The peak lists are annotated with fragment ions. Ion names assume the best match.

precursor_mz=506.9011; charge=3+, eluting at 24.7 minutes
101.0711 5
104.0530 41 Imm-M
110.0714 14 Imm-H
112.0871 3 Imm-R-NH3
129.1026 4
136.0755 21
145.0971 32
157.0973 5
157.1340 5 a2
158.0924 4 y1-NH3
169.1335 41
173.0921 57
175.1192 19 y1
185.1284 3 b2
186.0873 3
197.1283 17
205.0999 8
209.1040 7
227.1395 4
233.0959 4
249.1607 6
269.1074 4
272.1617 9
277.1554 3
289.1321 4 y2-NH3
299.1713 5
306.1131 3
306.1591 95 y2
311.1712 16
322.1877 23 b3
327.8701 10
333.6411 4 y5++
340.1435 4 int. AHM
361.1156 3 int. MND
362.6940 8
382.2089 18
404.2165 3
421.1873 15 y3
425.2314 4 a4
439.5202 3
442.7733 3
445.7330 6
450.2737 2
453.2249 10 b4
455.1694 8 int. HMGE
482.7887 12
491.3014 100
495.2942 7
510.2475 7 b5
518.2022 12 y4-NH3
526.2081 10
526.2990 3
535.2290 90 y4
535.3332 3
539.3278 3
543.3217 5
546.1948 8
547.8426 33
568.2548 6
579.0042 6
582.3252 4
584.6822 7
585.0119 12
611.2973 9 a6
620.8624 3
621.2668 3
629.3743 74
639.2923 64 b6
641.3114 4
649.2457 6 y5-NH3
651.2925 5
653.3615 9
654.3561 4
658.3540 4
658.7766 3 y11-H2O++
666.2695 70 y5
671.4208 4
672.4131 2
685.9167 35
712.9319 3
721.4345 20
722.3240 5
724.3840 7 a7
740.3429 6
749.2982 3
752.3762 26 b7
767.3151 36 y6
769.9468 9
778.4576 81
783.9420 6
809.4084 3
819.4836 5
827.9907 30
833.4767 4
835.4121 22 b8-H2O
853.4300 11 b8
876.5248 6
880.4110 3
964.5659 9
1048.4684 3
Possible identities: {"IAHMGELTMNDMR": "firm"}
PTMs: none
Error: +1.7 ppm
Share of listed intensity explained: 42%
Cleavages seen: 11 of 12
From protein: Alanine--glyoxylate transaminase (Amuc_0703, B2UQ05)
Protein positions: 332-344
Measured neutral mass: 1517.681 Da
Another precursor seems to contribute: TAVPVNALYLPGRKPAVTR (4+, m/z 506.55): 173.0921 -> b2, 272.1617 -> b3, 543.3217 -> y5, 582.3252 -> b6, 653.3615 -> b7, 671.4208 -> y6

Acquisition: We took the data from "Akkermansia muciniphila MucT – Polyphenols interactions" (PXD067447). The sample material stems from Akkermansia muciniphila ATCC BAA-835. Proteins were digested with trypsin. These are HCD spectra acquired on Orbitrap Exploris 480.